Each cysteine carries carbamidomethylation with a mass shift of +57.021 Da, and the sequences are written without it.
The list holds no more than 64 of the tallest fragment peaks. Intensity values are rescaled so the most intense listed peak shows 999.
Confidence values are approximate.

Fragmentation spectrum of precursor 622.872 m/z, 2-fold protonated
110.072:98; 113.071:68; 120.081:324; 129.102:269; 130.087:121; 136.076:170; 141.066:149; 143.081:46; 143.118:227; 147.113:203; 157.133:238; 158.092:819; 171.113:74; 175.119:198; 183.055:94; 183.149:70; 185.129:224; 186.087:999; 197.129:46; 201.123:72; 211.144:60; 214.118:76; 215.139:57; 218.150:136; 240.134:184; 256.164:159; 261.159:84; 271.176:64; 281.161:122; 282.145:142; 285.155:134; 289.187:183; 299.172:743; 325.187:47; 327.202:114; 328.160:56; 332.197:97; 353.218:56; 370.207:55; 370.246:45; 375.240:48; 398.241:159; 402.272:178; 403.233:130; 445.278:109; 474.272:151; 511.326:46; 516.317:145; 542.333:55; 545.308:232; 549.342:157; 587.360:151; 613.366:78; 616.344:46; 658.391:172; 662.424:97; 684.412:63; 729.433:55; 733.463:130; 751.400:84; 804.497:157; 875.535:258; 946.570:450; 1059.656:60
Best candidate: NAIAAAALFLAAK [almost certain, 99%]
Mods: none
Chemical formula: C58H97N15O15
Theoretical neutral mass: 1243.7289 Da
Matched intensity: 69%
Neutral mass: 1243.729 Da
Stretches of unproven order: N1-A2
Peak labels:
147.113,y1
218.150,y2
289.187,y3
402.272,y4
549.342,y5
662.424,y6
733.463,y7
804.497,y8
875.535,y9
946.570,y10
1059.656,y11
186.087,b2
299.172,b3
370.207,b4
129.102,y1-H2O
130.087,y1-NH3
201.123,y2-NH3
281.161,b3-H2O
282.145,b3-NH3
158.092,a2
271.176,a3
143.081,int(AA)
157.133,int(AI-CO)
185.129,int(AI)
214.118,int(AAA)
256.164,int(AIA)
261.159,int(LF)
285.155,int(AAAA)
327.202,int(AIAA)
332.197,int(ALF)
403.233,int(AALF)
445.278,int(ALFL)
120.081,Imm-F

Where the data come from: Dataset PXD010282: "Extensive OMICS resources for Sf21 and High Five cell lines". Species listed for the study: Spodoptera frugiperda and Trichoplusia ni. The sample: strain: Sf21; material: cells; extract: tryptic peptides, high pH reversed-phase prefractionated; method: MaxQuant Andromeda peak list, HCD FTMS. The enzyme used for digestion was trypsin. Note that fragments of known charge are reported as if singly charged.